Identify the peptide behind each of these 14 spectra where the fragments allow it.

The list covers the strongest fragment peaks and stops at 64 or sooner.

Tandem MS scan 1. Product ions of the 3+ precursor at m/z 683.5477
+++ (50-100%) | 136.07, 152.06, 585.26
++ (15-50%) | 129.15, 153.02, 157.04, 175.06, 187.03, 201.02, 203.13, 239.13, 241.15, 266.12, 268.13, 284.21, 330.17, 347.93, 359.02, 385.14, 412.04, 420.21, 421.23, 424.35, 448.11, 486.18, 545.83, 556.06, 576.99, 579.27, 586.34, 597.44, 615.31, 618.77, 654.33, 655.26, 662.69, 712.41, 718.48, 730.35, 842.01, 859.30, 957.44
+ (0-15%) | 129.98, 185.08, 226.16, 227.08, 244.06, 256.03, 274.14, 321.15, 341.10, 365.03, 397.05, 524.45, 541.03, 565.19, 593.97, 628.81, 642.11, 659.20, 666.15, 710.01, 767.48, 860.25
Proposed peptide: not identified

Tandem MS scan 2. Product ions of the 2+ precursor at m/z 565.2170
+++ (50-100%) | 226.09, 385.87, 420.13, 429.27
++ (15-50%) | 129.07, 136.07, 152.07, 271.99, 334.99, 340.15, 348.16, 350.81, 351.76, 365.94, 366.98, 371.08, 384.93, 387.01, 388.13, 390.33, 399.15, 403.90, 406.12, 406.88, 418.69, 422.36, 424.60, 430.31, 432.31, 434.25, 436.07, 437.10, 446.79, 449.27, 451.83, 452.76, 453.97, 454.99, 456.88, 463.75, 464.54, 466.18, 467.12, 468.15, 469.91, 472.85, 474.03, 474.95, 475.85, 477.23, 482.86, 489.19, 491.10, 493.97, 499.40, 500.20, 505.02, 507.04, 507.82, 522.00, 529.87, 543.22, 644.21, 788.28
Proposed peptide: SSSGS(ph)THSGSR
Est. probability: 60%
Could also be: SSS(ph)GSTHSGSR - 25%; SS(ph)SGSTHSGSR - 5%
Localization is not certain.
Labelled peaks for the first candidate:
mz,ion
385.87,b9-H3PO4²⁺ or y8-H3PO4²⁺
388.13,b5-H3PO4 or y4-H2O
406.12,y4
429.27,b10-H3PO4²⁺ or y9-H3PO4²⁺
472.85,y10-H3PO4²⁺
489.19,b6-H3PO4
543.22,y5
644.21,y6

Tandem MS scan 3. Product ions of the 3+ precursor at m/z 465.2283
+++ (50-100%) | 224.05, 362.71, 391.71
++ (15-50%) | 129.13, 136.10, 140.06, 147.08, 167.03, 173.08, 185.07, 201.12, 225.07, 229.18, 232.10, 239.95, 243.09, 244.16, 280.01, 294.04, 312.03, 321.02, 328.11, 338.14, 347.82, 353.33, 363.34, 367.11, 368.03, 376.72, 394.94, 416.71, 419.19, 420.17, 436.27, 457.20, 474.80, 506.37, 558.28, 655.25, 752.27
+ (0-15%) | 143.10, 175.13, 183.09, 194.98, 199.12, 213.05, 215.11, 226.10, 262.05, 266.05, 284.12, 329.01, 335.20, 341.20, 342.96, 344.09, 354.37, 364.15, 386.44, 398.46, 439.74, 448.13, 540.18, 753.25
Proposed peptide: ETVELS(ph)PTGRPK
Est. probability: 98%
Labelled peaks:
mz,ion
147.08,y1
244.16,y2
321.02,b6-H3PO4²⁺
328.11,y6²⁺
362.71,y7-H3PO4²⁺
457.20,y4
558.28,y5
655.25,y6

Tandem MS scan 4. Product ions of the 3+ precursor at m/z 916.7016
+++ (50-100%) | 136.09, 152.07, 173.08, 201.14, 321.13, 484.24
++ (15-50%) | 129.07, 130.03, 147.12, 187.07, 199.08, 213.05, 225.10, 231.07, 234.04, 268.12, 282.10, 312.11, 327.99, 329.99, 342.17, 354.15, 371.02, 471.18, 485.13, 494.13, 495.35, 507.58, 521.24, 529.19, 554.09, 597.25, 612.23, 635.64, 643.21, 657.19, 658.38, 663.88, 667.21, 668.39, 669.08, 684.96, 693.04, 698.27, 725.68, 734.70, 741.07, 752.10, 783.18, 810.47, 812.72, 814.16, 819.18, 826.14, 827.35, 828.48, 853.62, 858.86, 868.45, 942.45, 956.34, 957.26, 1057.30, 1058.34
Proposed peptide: SLLSHEFQDET(ph)DT(ph)EEETLYSSK
Est. probability: 99%
Labelled peaks:
mz,ion
129.07,y1-H2O
136.09,imm Y
147.12,y1
173.08,a2
201.14,b2
234.04,y2
321.13,y3
484.24,y4
485.13,y4 iso1
529.19,b9²⁺
597.25,y5
667.21,b6
693.04,b12-H3PO4²⁺
698.27,y6
783.18,b13-H3PO4²⁺ or y18³⁺
814.16,b7
827.35,y7
942.45,b8
956.34,y8
957.26,y8 iso1
1057.30,b9

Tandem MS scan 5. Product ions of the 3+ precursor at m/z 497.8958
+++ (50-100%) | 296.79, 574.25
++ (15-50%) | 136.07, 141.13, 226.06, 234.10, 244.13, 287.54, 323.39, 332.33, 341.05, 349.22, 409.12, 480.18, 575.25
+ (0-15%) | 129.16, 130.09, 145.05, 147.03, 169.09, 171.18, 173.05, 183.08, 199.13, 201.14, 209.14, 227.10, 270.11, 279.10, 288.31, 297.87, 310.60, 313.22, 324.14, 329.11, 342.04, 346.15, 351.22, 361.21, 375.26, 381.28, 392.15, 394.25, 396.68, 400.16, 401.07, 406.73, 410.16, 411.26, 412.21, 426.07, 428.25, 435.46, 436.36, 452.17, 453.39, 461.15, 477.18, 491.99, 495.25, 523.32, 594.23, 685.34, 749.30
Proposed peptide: APTAALS(ph)PEPQDSK
Est. probability: 99%
Labelled peaks:
mz,ion
141.13,a2
147.03,y1
169.09,b2
234.10,y2
270.11,b3
341.05,b4
346.15,b8-H3PO4²⁺
349.22,y3
412.21,b5
477.18,y4
523.32,b11-H3PO4²⁺
574.25,y5
575.25,y5 iso1

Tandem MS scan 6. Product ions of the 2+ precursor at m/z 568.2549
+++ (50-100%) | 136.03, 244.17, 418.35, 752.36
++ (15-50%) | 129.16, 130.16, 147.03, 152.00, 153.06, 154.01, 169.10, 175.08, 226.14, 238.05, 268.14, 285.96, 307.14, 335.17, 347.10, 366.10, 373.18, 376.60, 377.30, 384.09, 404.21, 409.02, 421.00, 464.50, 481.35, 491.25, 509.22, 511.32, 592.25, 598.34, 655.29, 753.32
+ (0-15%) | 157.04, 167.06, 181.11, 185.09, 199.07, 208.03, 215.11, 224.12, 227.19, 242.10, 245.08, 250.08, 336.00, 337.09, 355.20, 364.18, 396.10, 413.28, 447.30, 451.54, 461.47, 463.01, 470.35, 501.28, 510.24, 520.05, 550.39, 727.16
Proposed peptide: DS(ph)TPGSGPLPK
Est. probability: 65%
Could also be: DST(ph)PGSGPLPK - 35%
Localization is not certain.
Labelled peaks for the first candidate:
mz,ion
147.03,y1
185.09,b2-H3PO4
226.14,y2-H2O
244.17,y2
285.96,b3-H3PO4
366.10,b3-H2O
376.60,y8²⁺
384.09,b3
418.35,y9-H2O²⁺
511.32,y5
598.34,y6
655.29,y7
752.36,y8
753.32,y8 iso1

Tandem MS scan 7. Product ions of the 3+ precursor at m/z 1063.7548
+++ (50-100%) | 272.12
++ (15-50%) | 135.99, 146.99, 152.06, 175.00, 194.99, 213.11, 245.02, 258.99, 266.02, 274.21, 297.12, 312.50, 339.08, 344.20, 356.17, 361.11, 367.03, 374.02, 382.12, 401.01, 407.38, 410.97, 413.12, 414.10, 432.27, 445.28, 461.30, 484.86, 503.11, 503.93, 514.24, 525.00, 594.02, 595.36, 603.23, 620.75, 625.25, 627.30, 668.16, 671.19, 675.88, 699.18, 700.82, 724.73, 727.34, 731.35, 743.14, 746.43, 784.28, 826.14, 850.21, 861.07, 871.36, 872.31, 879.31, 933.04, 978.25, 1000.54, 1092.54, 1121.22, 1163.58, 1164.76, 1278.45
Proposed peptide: unidentified

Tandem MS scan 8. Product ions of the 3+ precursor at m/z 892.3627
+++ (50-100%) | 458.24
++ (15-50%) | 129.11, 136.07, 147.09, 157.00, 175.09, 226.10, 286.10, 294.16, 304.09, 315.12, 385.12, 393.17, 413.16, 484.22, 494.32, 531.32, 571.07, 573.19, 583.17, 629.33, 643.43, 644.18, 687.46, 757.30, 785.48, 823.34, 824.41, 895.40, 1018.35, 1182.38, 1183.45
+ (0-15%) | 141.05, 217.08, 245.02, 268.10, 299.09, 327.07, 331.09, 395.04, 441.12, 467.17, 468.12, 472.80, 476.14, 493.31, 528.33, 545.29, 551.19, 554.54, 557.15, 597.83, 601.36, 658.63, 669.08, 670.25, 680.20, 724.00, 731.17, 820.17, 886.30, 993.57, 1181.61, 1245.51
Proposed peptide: no peptide assigned

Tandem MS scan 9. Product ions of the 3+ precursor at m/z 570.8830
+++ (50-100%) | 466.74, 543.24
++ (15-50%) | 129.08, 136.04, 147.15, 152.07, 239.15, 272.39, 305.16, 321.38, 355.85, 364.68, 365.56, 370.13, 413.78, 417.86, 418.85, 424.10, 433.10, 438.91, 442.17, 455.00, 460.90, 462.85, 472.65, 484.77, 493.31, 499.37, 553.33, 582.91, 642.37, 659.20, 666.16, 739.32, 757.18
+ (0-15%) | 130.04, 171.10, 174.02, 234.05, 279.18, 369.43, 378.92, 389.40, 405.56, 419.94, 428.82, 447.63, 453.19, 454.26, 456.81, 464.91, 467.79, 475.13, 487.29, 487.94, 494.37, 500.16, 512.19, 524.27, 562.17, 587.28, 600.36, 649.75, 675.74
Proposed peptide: not identified

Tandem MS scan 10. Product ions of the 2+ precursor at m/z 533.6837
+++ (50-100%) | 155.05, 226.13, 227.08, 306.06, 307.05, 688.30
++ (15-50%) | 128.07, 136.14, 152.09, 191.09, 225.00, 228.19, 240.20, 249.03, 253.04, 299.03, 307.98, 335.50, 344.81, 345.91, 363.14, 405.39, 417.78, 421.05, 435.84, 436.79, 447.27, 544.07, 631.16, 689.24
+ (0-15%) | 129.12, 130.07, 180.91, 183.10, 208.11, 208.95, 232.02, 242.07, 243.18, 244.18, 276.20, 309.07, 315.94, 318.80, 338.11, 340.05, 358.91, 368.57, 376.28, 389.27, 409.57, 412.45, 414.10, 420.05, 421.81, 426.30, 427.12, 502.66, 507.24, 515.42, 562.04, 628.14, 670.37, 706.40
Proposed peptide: S(ph)IGS(ph)DSQGR
Est. probability: 98%
Labelled peaks:
mz,ion
183.10,b2-H3PO4
232.02,y2
240.20,b3-H3PO4
253.04,a2
338.11,b3
344.81,y7-H3PO4²⁺
447.27,y4
631.16,y6-H3PO4
688.30,y7-H3PO4

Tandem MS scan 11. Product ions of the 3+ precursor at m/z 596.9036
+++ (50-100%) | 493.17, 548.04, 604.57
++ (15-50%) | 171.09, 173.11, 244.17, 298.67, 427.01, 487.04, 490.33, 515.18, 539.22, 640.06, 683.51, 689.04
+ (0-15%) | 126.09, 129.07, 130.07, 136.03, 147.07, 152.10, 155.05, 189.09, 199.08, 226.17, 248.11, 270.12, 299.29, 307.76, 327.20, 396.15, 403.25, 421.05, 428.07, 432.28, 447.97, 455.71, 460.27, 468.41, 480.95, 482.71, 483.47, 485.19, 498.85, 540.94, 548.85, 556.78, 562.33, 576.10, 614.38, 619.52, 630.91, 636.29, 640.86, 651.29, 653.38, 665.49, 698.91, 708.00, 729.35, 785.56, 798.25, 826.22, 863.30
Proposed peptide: no confident match

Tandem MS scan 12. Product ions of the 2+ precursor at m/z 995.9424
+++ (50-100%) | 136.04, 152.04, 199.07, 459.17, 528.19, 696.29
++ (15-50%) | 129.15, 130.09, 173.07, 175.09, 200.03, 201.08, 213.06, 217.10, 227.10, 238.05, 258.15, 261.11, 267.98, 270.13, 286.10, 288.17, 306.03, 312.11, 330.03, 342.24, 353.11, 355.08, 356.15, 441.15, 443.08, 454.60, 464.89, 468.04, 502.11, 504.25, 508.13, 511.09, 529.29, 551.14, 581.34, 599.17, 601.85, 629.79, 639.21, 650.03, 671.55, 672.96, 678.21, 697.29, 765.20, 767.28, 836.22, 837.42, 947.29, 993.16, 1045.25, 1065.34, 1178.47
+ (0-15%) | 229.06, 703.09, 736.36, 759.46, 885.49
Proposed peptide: ILDTSSLTQS(ph)APAS(ph)PTNK
Est. probability: 40%
Could also be: ILDTSSLT(ph)QSAPAS(ph)PTNK - 25%; ILDTSS(ph)LTQSAPAS(ph)PTNK - 10%; ILDTS(ph)SLTQSAPAS(ph)PTNK - 10%
Localization is not certain.
Labelled peaks for the first candidate:
mz,ion
129.15,y1-H2O
199.07,a2
227.10,b2
261.11,y2
342.24,b3
441.15,y4-H2O
443.08,b4
459.17,y4
502.11,a5
528.19,y5-H3PO4
529.29,y5-H3PO4 iso1
599.17,y6-H3PO4 or b6-H2O
696.29,y7-H3PO4
767.28,y8-H3PO4
947.29,precursor-H3PO4²⁺

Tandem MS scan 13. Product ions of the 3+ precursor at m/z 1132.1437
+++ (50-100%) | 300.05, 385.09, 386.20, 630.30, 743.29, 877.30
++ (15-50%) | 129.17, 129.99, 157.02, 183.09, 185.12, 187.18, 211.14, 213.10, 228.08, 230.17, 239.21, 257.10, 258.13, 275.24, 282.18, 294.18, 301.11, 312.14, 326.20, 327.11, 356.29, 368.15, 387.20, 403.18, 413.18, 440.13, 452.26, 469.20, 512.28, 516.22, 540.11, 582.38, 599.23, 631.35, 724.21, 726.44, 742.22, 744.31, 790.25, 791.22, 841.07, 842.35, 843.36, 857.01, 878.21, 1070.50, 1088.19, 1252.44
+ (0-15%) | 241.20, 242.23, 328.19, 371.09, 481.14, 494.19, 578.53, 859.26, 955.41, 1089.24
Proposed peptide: unidentified

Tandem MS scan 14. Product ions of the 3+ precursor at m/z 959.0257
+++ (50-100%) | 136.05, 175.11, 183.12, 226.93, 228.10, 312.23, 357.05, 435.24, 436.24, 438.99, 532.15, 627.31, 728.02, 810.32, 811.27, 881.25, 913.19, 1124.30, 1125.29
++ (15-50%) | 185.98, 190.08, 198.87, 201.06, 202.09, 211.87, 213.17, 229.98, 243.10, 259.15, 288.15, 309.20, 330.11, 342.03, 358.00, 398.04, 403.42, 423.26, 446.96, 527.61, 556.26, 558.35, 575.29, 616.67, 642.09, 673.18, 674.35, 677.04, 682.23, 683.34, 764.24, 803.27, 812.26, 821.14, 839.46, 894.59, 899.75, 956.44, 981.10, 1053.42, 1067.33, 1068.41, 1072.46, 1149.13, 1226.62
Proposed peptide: VQEAQDS(ph)DS(ph)DTEGGATGGEAEMDFLR
Est. probability: 30%
Could also be: VQEAQDS(ph)DSDT(ph)EGGATGGEAEMDFLR - 20%; VQEAQDSDS(ph)DT(ph)EGGATGGEAEMDFLR - 15%; VQEAQDS(ph)DSDTEGGAT(ph)GGEAEMDFLR - 10%
Localization is not certain.
Labelled peaks for the first candidate:
mz,ion
175.11,y1
228.10,b2
288.15,y2
357.05,b3
435.24,y3
556.26,b5
810.32,y6
881.25,y7
1067.33,y9
1124.30,y10
1125.29,y10 iso1

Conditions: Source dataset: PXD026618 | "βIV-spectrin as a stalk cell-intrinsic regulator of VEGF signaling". organism=Mus musculus. The spectra were recorded on Orbitrap Fusion Lumos. Expect fragment mass errors of up to 0.5 m/z.